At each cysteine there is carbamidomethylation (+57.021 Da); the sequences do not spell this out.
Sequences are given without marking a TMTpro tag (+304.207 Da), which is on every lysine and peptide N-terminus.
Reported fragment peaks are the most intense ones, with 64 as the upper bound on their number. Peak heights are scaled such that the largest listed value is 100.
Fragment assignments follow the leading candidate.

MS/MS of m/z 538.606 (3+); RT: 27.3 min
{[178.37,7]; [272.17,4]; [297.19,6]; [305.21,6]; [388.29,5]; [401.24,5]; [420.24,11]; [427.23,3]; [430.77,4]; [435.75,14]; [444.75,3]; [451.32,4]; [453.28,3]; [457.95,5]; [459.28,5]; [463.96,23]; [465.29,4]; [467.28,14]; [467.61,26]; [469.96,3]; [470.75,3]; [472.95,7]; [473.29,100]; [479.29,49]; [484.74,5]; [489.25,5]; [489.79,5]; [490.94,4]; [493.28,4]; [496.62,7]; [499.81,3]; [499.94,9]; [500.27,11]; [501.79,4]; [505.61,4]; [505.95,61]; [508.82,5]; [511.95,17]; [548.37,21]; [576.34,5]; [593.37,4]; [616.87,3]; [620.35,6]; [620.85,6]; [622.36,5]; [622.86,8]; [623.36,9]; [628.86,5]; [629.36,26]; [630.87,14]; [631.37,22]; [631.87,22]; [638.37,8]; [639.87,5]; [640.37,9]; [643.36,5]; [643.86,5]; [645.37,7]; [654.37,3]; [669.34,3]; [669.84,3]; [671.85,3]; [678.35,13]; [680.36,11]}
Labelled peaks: 451.32 = y1 | 548.37 = y2 | 420.24 = b1 | 576.34 = b2 | 427.23 = y4-H2O^2 | 470.75 = y5-H3PO4^2 | 645.37 = b3-H3PO4 | 401.24 = b4-H3PO4^2 | 484.74 = b5-H3PO4^2 | 505.95 = p-H3PO4^3 | 305.21 = tag ion
Top hit: DRS[Phospho]RS[Phospho]PK [0.99]
Theoretical neutral mass: 1612.7985 Da | Cleavages seen: 4 of 6 | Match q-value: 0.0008 | Observed mass: 1612.796 Da | Order taken from the database: S3-S5

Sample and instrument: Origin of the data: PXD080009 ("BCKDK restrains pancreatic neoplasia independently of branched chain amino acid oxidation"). organism=Mus musculus. The sample: material: pancreas tissue; extract: phosphopeptide enrichment (Fe-NTA). Digestion enzyme: trypsin. Fragmentation: HCD; instrument: Orbitrap Fusion Lumos.